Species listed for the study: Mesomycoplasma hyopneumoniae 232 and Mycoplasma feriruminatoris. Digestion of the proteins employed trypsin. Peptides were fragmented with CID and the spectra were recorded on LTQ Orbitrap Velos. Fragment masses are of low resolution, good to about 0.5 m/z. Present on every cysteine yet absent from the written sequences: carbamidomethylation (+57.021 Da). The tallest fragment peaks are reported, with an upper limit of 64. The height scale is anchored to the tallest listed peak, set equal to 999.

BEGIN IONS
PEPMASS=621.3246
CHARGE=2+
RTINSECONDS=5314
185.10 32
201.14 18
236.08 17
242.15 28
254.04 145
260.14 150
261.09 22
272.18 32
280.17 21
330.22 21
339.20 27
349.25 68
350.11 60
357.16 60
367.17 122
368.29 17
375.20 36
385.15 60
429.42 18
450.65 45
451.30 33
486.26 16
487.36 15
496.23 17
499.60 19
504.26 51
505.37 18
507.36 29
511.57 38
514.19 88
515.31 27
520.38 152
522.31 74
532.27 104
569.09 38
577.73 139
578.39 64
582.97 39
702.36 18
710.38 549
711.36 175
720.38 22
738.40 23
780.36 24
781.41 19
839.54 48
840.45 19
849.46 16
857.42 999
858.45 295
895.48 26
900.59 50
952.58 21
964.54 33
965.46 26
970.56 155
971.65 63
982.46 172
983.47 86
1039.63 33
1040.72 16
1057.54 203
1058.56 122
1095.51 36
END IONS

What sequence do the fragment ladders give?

The 2+ precursor at m/z 621.3246 corresponds to a neutral mass of 1240.635 Da.

y series, C-terminal end first, starting from the mass of water plus a proton (19.018):
y2 260.14: +241.12 = maybe K/Q + L/I; order not shown
y3 375.20: +115.06 = D
y4 522.31: +147.11 = F
y6 710.38: +188.07 = maybe G + M, or S + T; order not shown
y7 857.42: +147.04 = F
y8 970.56: +113.14 = L/I
y9 1057.54: +86.98 = S
Taking the last y ion from MH+ leaves 184.10 = maybe A + L/I, or P + S; order not shown

b series, read from the N-terminus, starting from a proton (1.007):
b2 185.10: +184.09 = maybe A + L/I, or P + S; order not shown
b3 272.18: +87.08 = S
b4 385.15: +112.97 = L/I
b5 532.27: +147.12 = F
b7 720.38: +188.11 = maybe G + M, or S + T; order not shown
b9 982.46: +262.08 = maybe D + F, or D + M(+15.99), or M + M, or V + Y; order not shown
b10 1095.51: +113.05 = L/I
The gap from the last b ion to the whole peptide (MH+, less water) is 128.12, which corresponds to K/Q

The steps fix [184.09 Da]SLF[188.11 Da]FDL(K/Q), where a mass stands for residues that they leave open. Leu and Ile weigh the same, so both are written L.

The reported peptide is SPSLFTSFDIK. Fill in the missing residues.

184.09 = SP (calculated 184.085)
188.11 = TS (calculated 188.080)
Peptide mass: 1240.634 Da (calculated).

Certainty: 99%
Fragment matches: 185.10 = b2, 242.15 = y2-H2O, 254.04 = b3-H2O, 260.14 = y2, 272.18 = b3, 367.17 = b4-H2O, 368.29 = b4-H2O isotope, 375.20 = y3, 385.15 = b4, 514.19 = b5-H2O, 515.31 = b5-H2O isotope, 520.38 = y9-H2O++, 522.31 = y4, 532.27 = b5, 577.73 = y10++, 702.36 = b7-H2O, 710.38 = y6, 711.36 = y6 isotope, 720.38 = b7, 849.46 = b8-H2O, 857.42 = y7, 858.45 = y7 isotope, 952.58 = y8-H2O, 964.54 = b9-H2O, 970.56 = y8, 971.65 = y8 isotope, 982.46 = b9, 983.47 = b9 isotope, 1039.63 = y9-H2O, 1040.72 = y9-H2O isotope, 1057.54 = y9, 1058.56 = y9 isotope, 1095.51 = b10